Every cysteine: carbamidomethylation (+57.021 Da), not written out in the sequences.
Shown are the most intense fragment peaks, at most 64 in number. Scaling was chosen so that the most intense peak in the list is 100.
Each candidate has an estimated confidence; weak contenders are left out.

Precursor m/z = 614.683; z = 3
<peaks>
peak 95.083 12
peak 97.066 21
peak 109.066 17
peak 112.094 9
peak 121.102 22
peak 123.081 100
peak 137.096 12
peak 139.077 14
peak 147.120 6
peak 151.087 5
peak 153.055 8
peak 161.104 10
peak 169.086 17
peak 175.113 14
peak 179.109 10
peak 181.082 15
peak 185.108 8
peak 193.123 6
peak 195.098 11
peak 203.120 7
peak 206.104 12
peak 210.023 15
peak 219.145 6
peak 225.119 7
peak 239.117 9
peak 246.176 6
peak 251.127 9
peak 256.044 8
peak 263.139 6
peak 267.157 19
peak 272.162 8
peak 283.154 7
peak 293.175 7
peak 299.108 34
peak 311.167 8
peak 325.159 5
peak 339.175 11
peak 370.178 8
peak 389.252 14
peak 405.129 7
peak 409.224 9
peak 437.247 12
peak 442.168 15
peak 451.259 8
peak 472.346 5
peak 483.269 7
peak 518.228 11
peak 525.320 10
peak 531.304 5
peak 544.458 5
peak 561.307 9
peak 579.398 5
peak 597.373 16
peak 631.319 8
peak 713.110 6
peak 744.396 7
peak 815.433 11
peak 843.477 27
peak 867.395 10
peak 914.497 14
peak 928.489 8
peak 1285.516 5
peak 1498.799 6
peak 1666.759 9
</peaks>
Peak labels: 843.48 [y8], 914.50 [y9 +A], 518.23 [b5], 631.32 [b6 +I], 744.40 [b7 +L], 815.43 [b8 +A]
Peptide: M(ox)ADAIILAIAGGQELLAR
Est. probability: 0.90
PTMs: oxidation on M1
Explained intensity: 10%
Backbone bonds with an ion: 6 of 17
Species: Homo sapiens
Precursor neutral mass: 1841.027 Da

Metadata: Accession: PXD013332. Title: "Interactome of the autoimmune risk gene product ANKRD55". The sample was sourced from Homo sapiens. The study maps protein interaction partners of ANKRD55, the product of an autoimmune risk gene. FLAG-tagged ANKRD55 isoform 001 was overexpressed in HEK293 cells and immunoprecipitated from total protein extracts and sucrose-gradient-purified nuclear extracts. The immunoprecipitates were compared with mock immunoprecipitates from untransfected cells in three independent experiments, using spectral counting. The sample: strain: HEK293; material: cells; genotype: overexpression of FLAG-ANKRD55 isoform 001; extract: total protein extract, FLAG immunoprecipitate; method: nanoLC-MS/MS, LTQ Orbitrap XL, DDA CID. Peptides were generated by digestion with trypsin. Spectra were acquired by CID fragmentation.